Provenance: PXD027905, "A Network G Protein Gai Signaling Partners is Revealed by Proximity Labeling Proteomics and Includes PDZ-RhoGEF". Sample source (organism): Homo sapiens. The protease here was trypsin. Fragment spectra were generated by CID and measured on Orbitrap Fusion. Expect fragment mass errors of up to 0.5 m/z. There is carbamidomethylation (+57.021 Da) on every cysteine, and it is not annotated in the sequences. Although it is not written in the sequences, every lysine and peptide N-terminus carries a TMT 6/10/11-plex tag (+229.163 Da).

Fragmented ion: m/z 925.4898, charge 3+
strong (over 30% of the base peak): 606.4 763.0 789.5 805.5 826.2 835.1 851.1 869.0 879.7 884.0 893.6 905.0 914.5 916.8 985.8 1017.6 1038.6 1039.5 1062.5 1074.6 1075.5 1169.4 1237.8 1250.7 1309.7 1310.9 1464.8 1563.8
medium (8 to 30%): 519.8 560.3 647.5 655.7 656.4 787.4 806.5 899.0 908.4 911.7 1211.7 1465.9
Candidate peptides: {"APEVNLNAPDVDVHGPDW[Oxidation]NLK": "fair"}
Observed mass: 2773.448 Da
Annotation: 519.8 is b_8++, 606.4 is y_8++, 655.7 is y_9++, 763.0 is y_11++, 787.4 is y_4-H2O or y_19-H2O+++, 805.5 is y_4, 806.5 is y_4 13C, 851.1 is b_14++, 869.0 is y_13++, 879.7 is b_15++, 985.8 is b_17++, 1017.6 is y_6, 1038.6 is b_8, 1039.5 is b_8 13C, 1074.6 is y_7, 1075.5 is y_7 13C, 1211.7 is y_8, 1237.8 is y_20++, 1250.7 is b_10, 1464.8 is b_12, 1465.9 is b_12 13C, 1563.8 is b_13